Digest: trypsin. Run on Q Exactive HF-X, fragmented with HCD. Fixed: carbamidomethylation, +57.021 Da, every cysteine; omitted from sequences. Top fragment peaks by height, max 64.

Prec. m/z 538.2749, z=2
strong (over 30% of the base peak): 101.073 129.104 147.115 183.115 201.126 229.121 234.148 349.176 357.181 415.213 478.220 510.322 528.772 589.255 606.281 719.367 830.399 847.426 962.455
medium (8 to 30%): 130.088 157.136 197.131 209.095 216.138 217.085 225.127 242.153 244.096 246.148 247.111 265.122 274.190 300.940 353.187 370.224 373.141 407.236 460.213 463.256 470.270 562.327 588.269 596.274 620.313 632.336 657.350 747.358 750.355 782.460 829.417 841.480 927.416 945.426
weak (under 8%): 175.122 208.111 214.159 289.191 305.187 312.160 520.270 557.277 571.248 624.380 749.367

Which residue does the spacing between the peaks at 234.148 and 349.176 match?
It works out to 115.028, which fits aspartate (D) (residue mass 115.027).

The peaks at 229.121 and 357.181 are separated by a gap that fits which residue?
The match is glutamine (Q): gap 128.060, residue mass 128.059.

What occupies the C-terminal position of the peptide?
Lysine, K.

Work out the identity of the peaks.
ion	m/z
y6	719.367
y8	962.455
a2	201.126
y2	234.148
b2	229.121
y5	606.281
b3	357.181
immonium Q	101.073
y7-NH3	830.399
y7	847.426
y4	478.220
y5-NH3	589.255
y1-H2O	129.104
y7-H2O²⁺	415.213
y1	147.115
y3	349.176
internal DQ	244.096
y5-H2O	588.269
y8-NH3	945.426
y4-H2O	460.213
y7-H2O	829.417
internal QL	242.153
y1-NH3	130.088
y2-H2O	216.138
internal QED	373.141
b4	470.270
internal QL-CO	214.159

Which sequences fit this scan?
{"LDQLQEDSK": 0.99}

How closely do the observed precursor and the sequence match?
That is an error of +14.8 ppm, since the calculated m/z is 538.2669.

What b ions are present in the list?
b2, b3 and b4.

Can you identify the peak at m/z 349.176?
Ion: y3. m/z: 349.176. Corresponds to the last 3 residues (DSK), charge 1+.